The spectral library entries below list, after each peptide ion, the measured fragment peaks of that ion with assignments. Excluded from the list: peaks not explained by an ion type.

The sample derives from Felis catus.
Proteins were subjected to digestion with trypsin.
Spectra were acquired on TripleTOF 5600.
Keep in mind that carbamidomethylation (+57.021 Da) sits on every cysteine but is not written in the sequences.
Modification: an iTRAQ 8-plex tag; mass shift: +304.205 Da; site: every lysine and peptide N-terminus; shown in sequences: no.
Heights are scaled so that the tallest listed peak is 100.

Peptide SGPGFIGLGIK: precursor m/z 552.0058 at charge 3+
143.118 / 33 (IG-CO internal)
171.112 / 13 (IG internal)
305.213 / 18 (whole tag)
392.241 / 27 (b1)
431.255 / 17 (b2-H2O)
449.265 / 42 (b2)
451.313 / 95 (y1)
564.408 / 12 (y2)
603.334 / 85 (b4)
621.428 / 47 (y3)
722.408 / 58 (a5)
750.404 / 100 (b5)
791.539 / 16 (y5)
863.506 / 12 (b6)
920.511 / 23 (b7)
Assignment confidence: almost certain, 99%

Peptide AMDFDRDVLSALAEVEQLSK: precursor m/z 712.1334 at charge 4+
185.129 / 8 (AL internal)
229.120 / 12 (EV internal)
305.212 / 9 (whole tag)
376.251 / 15 (b1)
451.315 / 35 (y1)
538.349 / 100 (y2)
622.307 / 12 (b3)
627.806 / 7 (b8^2+)
651.431 / 28 (y3)
762.464 / 9 (y4-NH3)
779.492 / 9 (y4)
908.531 / 8 (y5)
919.971 / 35 (b14^2+)
1155.536 / 15 (b7)
1367.696 / 20 (b9)
1436.706 / 29 (b10-H2O)
1454.705 / 30 (b10)
1497.759 / 11 (a11)
1507.744 / 28 (b11-H2O)
1525.766 / 76 (b11)
1638.828 / 39 (b12)
1709.886 / 41 (b13)
Assignment confidence: almost certain, 99%